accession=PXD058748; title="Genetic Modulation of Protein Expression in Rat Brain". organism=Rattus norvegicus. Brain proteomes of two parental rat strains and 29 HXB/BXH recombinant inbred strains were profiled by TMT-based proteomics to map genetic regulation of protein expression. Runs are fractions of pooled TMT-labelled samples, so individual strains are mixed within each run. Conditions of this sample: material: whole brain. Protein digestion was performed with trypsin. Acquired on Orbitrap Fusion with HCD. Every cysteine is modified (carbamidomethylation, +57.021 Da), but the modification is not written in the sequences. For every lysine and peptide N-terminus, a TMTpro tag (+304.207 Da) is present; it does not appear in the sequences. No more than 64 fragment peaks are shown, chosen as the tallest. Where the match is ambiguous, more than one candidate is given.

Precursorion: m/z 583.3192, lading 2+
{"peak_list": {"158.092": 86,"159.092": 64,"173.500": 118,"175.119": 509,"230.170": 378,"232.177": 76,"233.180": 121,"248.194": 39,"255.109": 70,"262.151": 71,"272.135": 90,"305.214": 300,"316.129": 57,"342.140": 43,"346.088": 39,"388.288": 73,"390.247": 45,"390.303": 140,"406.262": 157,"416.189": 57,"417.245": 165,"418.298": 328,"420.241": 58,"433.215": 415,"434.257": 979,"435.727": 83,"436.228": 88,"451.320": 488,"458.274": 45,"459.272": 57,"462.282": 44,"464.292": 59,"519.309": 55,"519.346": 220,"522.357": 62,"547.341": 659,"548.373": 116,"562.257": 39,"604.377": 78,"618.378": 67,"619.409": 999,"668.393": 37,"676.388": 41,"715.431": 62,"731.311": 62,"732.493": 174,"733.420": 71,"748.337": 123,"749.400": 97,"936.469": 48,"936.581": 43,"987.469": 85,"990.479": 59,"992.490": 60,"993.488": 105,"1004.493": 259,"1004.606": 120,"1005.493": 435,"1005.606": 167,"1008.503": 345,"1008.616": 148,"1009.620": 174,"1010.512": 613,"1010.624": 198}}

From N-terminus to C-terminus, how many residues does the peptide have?
Number of residues: 7.

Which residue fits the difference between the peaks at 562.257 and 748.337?
It works out to 186.080, which fits tryptophan (W) (residue mass 186.079).

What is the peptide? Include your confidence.
IWEGSNR
How sure: probable, 95%

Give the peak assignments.
175.119 = y1, 433.215 = y4, 418.298 = b1, 305.214 = whole tag, 390.303 = a1, 748.337 = y6, 272.135 = y2-NH3, 158.092 = y1-NH3, 604.377 = b2, 733.420 = b3, 159.092 = Imm-W, 731.311 = y6-NH3, 416.189 = y4-NH3, 562.257 = y5

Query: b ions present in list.
b1, b2 and b3.